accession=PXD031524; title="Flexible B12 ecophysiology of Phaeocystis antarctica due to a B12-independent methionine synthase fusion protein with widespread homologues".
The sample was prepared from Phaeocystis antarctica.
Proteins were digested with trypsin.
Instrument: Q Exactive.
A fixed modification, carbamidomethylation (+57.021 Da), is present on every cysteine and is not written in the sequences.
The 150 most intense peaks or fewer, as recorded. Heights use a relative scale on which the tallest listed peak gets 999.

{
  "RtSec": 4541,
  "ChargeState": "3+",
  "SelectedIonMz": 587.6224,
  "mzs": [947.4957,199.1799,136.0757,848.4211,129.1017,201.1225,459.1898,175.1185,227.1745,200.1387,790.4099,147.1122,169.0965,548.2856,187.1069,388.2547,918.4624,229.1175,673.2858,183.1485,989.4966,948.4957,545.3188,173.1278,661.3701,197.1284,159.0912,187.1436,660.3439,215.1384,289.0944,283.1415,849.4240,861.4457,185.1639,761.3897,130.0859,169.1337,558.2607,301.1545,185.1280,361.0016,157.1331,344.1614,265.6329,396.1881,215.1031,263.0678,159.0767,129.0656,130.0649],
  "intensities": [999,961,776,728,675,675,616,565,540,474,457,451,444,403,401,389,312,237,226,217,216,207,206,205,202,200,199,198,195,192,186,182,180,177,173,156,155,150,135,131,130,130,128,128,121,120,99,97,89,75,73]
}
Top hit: VDPVM[Oxidation]DVAGAELCGALK (confident)
Calculated mass: 1759.8485 Da
Precursor error: -1.8 ppm
Matched intensity: 34%
Backbone bonds with an ion: 11 of 16
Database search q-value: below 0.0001
Source protein: Glycerol-3-phosphate dehydrogenase [NAD(+)] (PANT1444_LOCUS14174, A0A7S0EYM2)
Measured neutral mass: 1759.845 Da
Ions assigned: 129.10 -> y1-18 | 130.09 -> y1-17 | 147.11 -> y1 | 187.11 -> a2 | 215.10 -> b2 | 289.09 -> internal CGA | 344.16 -> internal PVM[Oxidation] | 388.25 -> y4 | 459.19 -> internal DPVM[Oxidation] | 548.29 -> y5 | 558.26 -> b5 | 661.37 -> y6 | 673.29 -> b6 | 790.41 -> y7 | 861.45 -> y8 | 918.46 -> y9 | 989.50 -> y10